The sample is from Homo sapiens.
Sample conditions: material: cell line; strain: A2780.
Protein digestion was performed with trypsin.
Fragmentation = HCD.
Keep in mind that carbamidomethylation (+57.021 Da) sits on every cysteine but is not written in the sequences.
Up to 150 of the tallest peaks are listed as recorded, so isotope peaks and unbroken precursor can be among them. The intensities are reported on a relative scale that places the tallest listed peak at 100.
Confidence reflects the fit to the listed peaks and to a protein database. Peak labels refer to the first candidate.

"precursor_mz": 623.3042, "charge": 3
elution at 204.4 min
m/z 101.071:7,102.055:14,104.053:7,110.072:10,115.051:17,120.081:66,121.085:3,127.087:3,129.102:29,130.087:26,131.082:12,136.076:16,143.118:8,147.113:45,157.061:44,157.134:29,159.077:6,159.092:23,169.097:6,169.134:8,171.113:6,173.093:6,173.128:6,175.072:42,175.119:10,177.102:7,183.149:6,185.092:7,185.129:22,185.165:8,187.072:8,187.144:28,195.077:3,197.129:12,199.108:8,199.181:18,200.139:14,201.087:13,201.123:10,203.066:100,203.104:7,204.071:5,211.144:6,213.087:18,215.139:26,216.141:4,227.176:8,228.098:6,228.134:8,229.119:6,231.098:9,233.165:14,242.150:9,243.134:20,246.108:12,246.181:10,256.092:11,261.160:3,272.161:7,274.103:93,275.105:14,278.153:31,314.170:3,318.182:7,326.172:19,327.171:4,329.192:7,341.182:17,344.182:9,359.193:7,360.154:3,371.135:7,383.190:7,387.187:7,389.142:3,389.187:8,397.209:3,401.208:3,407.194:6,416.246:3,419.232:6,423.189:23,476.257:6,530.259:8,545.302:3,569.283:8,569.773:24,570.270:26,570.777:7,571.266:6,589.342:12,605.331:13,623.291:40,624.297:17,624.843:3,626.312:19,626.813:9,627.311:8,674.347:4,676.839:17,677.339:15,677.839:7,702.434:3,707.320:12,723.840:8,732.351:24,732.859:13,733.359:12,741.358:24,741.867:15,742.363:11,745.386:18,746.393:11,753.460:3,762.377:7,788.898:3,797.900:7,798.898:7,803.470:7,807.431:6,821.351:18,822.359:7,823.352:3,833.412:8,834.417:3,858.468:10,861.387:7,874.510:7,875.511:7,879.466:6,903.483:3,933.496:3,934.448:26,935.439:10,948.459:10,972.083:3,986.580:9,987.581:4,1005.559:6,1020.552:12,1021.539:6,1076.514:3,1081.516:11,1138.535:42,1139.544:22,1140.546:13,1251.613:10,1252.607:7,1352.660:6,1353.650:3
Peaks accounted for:
- y1 +K, 147.113
- y2 +M, 278.153
- y3 +Q(deam), 407.194
- y5 +HY, 707.320
- y6 +N, 821.351
- y8 +FL, 1081.516
- y9 +G, 1138.535
- y9++, 569.773
- y10 +L, 1251.613
- y10++, 626.312
- y11 +T, 1352.660
- y11++, 676.839
- y12++ +E, 741.358
- y13++ +L, 797.900
- y14++ +A, 833.412
- b2 +SD, 203.066
- b3 +A, 274.103
- b4 +L, 387.187
- b9, 934.448
- b15++, 861.387
- y1-H2O, 129.102
- y1-NH3, 130.087
- y3-H2O, 389.187
- y12-H2O++, 732.351
- y13-H2O++, 788.898
- b3-H2O, 256.092
- a2, 175.072
- a3, 246.108
- a4, 359.193
- LG-CO internal, 143.118
- AL-CO internal, 157.134
- DA-CO internal, 159.077
- LG internal, 171.113
- AL internal, 185.129
- DA internal, 187.072
- TL-CO internal, 187.144
- TL-H2O internal, 197.129
- LN-CO internal, 200.139
- ET-CO internal, 203.104
- ET-H2O internal, 213.087
- TL internal, 215.139
- LN internal, 228.134
- ET internal, 231.098
- FL-CO internal, 233.165
- LE internal, 243.134
- FL internal, 261.160
- TLG internal, 272.161
- ALE internal, 314.170
- LGF internal, 318.182
- LET-H2O internal, 326.172
- LET internal, 344.182
- TLGF internal, 419.232
- imm E, 102.055
- imm M, 104.053
- imm H, 110.072
- imm F, 120.081
- imm Y, 136.076
- imm F 13C, 121.085
- b2 13C, 204.071
- TL internal 13C, 216.141
- b3 13C, 275.105
- y9++ 13C, 570.270
- y9++ 13C2, 570.777
- y10++ 13C, 626.813
- y10++ 13C2, 627.311
- y11++ 13C, 677.339
- y11++ 13C2, 677.839
- y12-H2O++ 13C, 732.859
- y12-H2O++ 13C2, 733.359
- y6 13C, 822.359
- y9 13C, 1139.544
- y9 13C2, 1140.546
- y10 13C, 1252.607
Peptide matches:
1) SDALETLGFLNHYQ(deam)MK (confidence 99%)
Molecular formula: C83H126N20O27S
Calculated monoisotopic mass: 1866.8822 Da
Cleavages seen: 13 of 15
Organism: Homo sapiens
Precursor neutral mass: 1866.891 Da